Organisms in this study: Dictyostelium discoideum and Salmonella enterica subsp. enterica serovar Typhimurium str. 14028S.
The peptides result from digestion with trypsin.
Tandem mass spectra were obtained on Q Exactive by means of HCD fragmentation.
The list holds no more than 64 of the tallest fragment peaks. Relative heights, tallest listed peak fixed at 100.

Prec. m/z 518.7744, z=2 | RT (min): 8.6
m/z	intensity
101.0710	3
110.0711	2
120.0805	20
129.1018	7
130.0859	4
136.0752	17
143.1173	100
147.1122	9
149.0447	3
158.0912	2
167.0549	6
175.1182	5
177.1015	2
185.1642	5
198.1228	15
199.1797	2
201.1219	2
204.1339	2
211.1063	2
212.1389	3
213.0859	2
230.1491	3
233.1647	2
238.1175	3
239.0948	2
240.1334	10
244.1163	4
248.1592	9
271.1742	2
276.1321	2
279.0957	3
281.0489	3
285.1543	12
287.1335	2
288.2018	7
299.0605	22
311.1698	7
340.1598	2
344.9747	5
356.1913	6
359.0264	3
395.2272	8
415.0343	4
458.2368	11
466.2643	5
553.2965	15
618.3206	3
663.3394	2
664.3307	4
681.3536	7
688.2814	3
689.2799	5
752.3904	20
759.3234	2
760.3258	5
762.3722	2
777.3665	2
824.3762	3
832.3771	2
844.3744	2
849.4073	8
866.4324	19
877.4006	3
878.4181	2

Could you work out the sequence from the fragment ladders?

Neutral mass 1035.534 Da (precursor m/z 518.7744, 2+).

y series, read from the C-terminus, beginning at water plus a proton (19.018):
y1 147.1122: +128.0944 = K
y2 248.1592: +101.0470 = T
y3 395.2272: +147.0680 = F
y4 466.2643: +71.0371 = A
y5 553.2965: +87.0322 = S
y6 681.3536: +128.0571 = Q
y7 752.3904: +71.0368 = A
y8 866.4324: +114.0420 = N
Intact peptide (MH+) less the final y ion: 170.11 = L/I with the terminal +57.02

Stepping through the b ions from the N-terminus, beginning from a proton (1.007):
b2 285.1543: +284.1470 = a gap that fits F + H, or Q + R (order open)
b3 356.1913: +71.0370 = A

This spectrum was matched to (cam)-LNAQSAFTK, which has a computed mass of 1035.535 Da. The masses do not tell L from I, so that choice is not read from the ladders.

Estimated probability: 85%
Fragment annotation:
m/z 101.0710: imm. Q
m/z 120.0805: imm. F
m/z 129.1018: y1-H2O
m/z 130.0859: y1-NH3
m/z 143.1173: a1
m/z 147.1122: y1
m/z 230.1491: y2-H2O
m/z 248.1592: y2
m/z 285.1543: b2
m/z 287.1335: internal AQS
m/z 356.1913: b3
m/z 395.2272: y3
m/z 466.2643: y4
m/z 553.2965: y5
m/z 663.3394: y6-H2O
m/z 664.3307: y6-NH3
m/z 681.3536: y6
m/z 752.3904: y7
m/z 849.4073: y8-NH3
m/z 866.4324: y8